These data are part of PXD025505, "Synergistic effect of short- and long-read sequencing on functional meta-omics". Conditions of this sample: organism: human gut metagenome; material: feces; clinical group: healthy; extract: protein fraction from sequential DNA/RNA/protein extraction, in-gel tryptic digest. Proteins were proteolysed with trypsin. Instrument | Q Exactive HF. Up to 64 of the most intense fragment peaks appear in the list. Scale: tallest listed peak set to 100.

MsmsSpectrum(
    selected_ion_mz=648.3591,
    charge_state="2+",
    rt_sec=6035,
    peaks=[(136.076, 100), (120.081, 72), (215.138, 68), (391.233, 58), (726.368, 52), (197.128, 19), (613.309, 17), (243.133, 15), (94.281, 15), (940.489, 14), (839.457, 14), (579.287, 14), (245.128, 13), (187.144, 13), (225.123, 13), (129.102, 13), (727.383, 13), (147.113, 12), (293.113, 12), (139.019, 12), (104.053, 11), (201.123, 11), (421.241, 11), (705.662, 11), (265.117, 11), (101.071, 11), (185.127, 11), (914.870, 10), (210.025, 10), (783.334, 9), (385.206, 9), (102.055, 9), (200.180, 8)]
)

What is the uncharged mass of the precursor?
1294.704 Da, obtained as 2 × (m/z − 1.00728).

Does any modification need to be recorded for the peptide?
No, there is none to report.

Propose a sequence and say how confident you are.
ELLTLFGMPFK, probability 99%

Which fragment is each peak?
a1	102.06
imm(M)	104.05
imm(F)	120.08
y1-18	129.10
y1	147.11
a2	215.14
b2-18	225.12
b2	243.13
internal PF	245.13
y3	391.23
y5	579.29
y6	726.37
y7	839.46
y8	940.49

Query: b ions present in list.
b2.

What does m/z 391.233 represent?
Ion: y3. m/z: 391.233. Corresponds to the last 3 residues (PFK), charge 1+.

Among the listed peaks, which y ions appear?
y1, y3, y5, y6, y7 and y8.

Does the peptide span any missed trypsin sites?
None.